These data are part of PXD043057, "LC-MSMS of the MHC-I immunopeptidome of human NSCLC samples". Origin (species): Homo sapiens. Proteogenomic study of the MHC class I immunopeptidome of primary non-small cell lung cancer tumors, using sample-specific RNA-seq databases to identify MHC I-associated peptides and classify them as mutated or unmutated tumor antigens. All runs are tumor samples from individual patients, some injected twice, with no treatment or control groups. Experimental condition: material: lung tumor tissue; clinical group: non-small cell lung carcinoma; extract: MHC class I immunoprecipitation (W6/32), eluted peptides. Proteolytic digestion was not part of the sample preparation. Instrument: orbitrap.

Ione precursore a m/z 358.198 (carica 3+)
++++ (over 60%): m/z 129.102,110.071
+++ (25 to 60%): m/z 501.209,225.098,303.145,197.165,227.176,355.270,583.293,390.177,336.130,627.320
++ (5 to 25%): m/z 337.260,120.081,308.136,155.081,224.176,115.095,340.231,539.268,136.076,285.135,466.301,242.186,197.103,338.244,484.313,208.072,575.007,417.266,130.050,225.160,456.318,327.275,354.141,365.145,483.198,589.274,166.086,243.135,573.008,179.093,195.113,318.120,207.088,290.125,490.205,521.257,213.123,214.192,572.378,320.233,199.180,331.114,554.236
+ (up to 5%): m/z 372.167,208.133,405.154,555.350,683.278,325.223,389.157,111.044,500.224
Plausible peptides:
#1 KLLEAQSHF	0.99
Modifications: none
Calculated monoisotopic mass: 1071.5713 Da
Explained intensity: 42%
Bonds covered: 7 of 8
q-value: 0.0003
Source protein: Spectrin alpha chain, non-erythrocytic 1 (SPTAN1, Q13813)
Residues: 2078-2086
Organism: Homo sapiens
Neutral mass: 1071.572 Da
Fragment annotation: 110.071: imm(H), 120.081: imm(F), 166.086: y(1), 214.192: a(2), 224.176: b(2)-H2O, 225.160: b(2)-NH3, 242.186: b(2), 285.135: y(2)-H2O, 303.145: y(2), 327.275: a(3), 337.260: b(3)-H2O, 338.244: b(3)-NH3, 355.270: b(3), 372.167: y(3)-H2O, 390.177: y(3), 456.318: a(4), 466.301: b(4)-H2O, 484.313: b(4), 500.224: y(4)-H2O, 501.209: y(4)-NH3, 555.350: b(5), 589.274: y(5)